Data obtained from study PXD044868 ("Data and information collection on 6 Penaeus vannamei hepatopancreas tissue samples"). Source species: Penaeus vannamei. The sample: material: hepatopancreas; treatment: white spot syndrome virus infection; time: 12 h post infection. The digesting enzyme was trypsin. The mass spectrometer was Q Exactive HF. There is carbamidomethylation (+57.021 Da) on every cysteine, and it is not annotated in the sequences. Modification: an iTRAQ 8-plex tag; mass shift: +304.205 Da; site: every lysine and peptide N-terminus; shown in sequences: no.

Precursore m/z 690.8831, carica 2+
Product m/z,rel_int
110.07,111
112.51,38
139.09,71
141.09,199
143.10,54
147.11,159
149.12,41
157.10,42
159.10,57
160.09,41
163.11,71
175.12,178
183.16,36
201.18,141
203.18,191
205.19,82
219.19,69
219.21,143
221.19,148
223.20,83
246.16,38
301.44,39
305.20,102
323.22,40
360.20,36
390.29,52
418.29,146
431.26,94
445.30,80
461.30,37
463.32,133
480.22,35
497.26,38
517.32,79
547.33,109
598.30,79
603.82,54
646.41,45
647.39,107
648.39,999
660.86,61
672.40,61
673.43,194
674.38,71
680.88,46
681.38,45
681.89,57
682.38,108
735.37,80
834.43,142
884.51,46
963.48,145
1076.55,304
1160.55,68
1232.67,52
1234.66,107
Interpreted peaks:
| m/z | ion |
|---|---|
| 175.12 | y1 |
| 246.16 | y2 |
| 360.20 | y3 |
| 497.26 | y4 |
| 598.30 | y5 |
| 735.37 | y6 |
| 834.43 | y7 |
| 963.48 | y8 |
| 418.29 | b1 |
| 547.33 | b2 |
| 646.41 | b3 |
| 884.51 | b5 |
| 603.82 | b8 2+ |
| 681.89 | precursor-H2O 2+ |
| 682.38 | precursor-NH3 2+ |
| 110.07 | immonium H |
Call: LEVHTHNAR
P(correct): 99%
Also possible: -
Chemical formula: C52[13C]7H97N20[15N]O17
Calculated mass: 1379.7577 Da
Intensity explained: 24%
Cleavages seen: 8 of 8
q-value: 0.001
Measured neutral mass: 1379.752 Da
Specificity: one end was not made by the enzyme